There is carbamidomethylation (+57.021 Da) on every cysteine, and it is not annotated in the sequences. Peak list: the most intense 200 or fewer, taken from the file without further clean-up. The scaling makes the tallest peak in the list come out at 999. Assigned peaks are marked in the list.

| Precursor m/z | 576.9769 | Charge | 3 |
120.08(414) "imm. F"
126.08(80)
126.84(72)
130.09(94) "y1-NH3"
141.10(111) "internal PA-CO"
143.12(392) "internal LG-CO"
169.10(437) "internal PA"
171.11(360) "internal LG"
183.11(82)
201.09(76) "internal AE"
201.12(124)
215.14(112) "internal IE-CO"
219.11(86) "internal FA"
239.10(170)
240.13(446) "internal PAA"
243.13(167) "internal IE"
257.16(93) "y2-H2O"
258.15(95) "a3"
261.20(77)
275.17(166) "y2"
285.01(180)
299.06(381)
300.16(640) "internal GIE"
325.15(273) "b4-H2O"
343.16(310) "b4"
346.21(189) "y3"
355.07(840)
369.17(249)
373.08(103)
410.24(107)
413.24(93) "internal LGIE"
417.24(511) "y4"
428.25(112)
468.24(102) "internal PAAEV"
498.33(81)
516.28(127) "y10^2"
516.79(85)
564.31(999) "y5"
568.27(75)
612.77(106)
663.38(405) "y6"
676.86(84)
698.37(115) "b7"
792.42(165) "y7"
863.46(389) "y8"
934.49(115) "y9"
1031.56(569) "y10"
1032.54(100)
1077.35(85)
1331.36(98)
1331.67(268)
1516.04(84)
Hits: {"GDLGIEIPAAEVFAAQK": 0.98}
Modified residues: none; Calculated monoisotopic mass: 1727.9094 Da; Matched intensity: 69%; Bonds covered: 10 of 16; From protein: Pyruvate kinase (BJF96_g1219, A0A2J8CF38); Position in protein: 278-294; Order not shown by the fragments: G1-G4, I5-I7, Q16-K17

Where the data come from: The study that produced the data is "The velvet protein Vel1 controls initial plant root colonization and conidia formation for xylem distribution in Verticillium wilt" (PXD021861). Organism(s): Verticillium dahliae JR2. The sample: strain: JR2; material: mycelium; medium: potato dextrose medium; time: 72 h growth; extract: GFP-Trap affinity pull-down. Digestion of the proteins employed trypsin. MS/MS acquired on Q Exactive HF. Peaks come from MaxQuant's processed lists, in which most multiply charged fragments are given as 1+.